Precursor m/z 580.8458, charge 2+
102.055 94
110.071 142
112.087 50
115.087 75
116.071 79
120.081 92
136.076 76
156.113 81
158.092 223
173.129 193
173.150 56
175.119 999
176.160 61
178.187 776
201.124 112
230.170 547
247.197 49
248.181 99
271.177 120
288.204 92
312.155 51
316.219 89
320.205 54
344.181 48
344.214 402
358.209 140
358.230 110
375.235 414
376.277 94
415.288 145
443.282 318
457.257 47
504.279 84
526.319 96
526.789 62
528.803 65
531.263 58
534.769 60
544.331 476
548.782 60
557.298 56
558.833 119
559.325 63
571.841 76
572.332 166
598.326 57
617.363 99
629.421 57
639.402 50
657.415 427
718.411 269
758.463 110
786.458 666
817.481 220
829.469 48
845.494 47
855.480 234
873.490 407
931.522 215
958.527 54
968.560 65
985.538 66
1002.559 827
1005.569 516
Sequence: [+229.1629]-NVTLESLR
P(correct): 0.99
Modifications: a TMT 6/10/11-plex tag on the N-terminus
Chemical formula: C47[13C]4H90N13[15N]O16
Theoretical neutral mass: 1159.6764 Da
Precursor mass error: +0.6 ppm
Cleavages seen: 7 of 7
Species: Homo sapiens
Observed mass: 1159.677 Da
Peak labels: [(102.06, "imm(E)"), (112.09, "imm(R-NH3)"), (158.09, "y1-NH3"), (173.13, "VT-CO internal"), (175.12, "y1"), (201.12, "VT internal"), (230.17, "cleaved tag"), (271.18, "y2-NH3"), (288.20, "y2"), (316.22, "a1"), (344.18, "TLE internal"), (344.21, "b1"), (358.21, "y3-NH3"), (375.24, "y3"), (415.29, "a2"), (443.28, "b2"), (504.28, "y4"), (526.32, "b3-H2O"), (544.33, "b3"), (571.84, "precursor-H2O++"), (572.33, "precursor-NH3++"), (617.36, "y5"), (629.42, "a4"), (639.40, "b4-H2O"), (657.42, "b4"), (718.41, "y6"), (758.46, "a5"), (786.46, "b5"), (817.48, "y7"), (845.49, "a6"), (855.48, "b6-H2O"), (873.49, "b6"), (968.56, "b7-H2O")]

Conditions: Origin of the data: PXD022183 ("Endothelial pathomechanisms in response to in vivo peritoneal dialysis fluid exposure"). Taxonomy: Homo sapiens. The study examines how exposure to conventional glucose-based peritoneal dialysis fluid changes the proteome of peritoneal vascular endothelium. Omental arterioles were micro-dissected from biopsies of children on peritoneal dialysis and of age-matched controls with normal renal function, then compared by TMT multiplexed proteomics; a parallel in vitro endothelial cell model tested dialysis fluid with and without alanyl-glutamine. Protease for the digest: trypsin. Precursors were fragmented using HCD; instrument: Q Exactive.